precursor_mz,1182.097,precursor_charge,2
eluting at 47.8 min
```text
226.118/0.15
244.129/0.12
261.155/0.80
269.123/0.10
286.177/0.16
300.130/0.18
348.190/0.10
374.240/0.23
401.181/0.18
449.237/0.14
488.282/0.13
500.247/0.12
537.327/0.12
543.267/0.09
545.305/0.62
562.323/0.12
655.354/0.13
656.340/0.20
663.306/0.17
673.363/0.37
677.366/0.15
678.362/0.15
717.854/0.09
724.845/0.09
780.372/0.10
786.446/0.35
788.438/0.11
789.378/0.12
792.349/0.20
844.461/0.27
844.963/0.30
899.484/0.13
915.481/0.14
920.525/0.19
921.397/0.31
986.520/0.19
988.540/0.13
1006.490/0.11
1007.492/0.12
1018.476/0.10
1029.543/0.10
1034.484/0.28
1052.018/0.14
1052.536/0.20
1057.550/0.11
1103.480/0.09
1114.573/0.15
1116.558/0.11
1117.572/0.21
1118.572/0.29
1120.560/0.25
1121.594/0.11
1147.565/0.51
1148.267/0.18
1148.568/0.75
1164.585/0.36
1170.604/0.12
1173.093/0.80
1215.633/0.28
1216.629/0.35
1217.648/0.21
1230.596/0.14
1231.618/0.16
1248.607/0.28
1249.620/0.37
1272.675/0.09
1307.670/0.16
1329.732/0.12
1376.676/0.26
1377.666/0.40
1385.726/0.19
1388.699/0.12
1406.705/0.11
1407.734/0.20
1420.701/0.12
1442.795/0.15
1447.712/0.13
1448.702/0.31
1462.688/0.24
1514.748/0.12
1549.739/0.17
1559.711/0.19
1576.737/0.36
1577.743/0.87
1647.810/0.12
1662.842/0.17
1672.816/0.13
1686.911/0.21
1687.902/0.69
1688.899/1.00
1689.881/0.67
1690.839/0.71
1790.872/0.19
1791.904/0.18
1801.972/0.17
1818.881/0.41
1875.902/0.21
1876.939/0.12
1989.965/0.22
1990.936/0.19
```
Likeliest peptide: ERDVYEELLTQ(+0.98)AEIQGNINK
Probability: 0.98
Theoretical neutral mass: 2362.1652 Da | Explained intensity: 50% | Cleavages seen: 17 of 19 | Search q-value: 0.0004 | Protein: Ras GTPase-activating-like protein IQGAP1 (IQGAP1, P46940) | Residues the ladder does not order: R2-D3, N19-K20
Labelled peaks:
y2: 261.155
y3: 374.240
y4: 488.282
y5: 545.305
y6: 673.363
y7: 786.446
y8: 915.481
y9: 986.520
y11: 1216.629
y13: 1442.795
y19 2+: 1117.572
b3: 401.181
b4: 500.247
b5: 663.306
b6: 792.349
b7: 921.397
b8: 1034.484
b9: 1147.565
b10: 1248.607
b11: 1377.666
b12: 1448.702
b12 2+: 724.845
b13: 1577.743
b13 2+: 789.378
b14: 1690.839
b15: 1818.881
b16: 1875.902
b17: 1989.965
b18 2+: 1052.018
y2-NH3: 244.129
y6-NH3: 656.340
b2-NH3: 269.123
b10-H2O: 1230.596
b13-H2O: 1559.711
b13-H2O 2+: 780.372
b14-H2O: 1672.816
a8: 1006.490
a12: 1420.701
a13: 1549.739
prec-H2O 2+: 1173.093
internal QGN: 300.130
a8 M+1: 1007.492
b10 M+1: 1249.620

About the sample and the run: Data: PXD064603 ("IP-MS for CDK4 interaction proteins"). Biological source: Homo sapiens. Recorded for this sample: strain: HEK-293T; material: cells; genotype: Flag-CDK4 overexpression; treatment: anti-Flag immunoprecipitation; time: 48 h after transfection; extract: Flag M2-agarose pull-down, SDS-PAGE. Proteins were subjected to digestion with trypsin. Data were collected with HCD fragmentation on Orbitrap Fusion Lumos.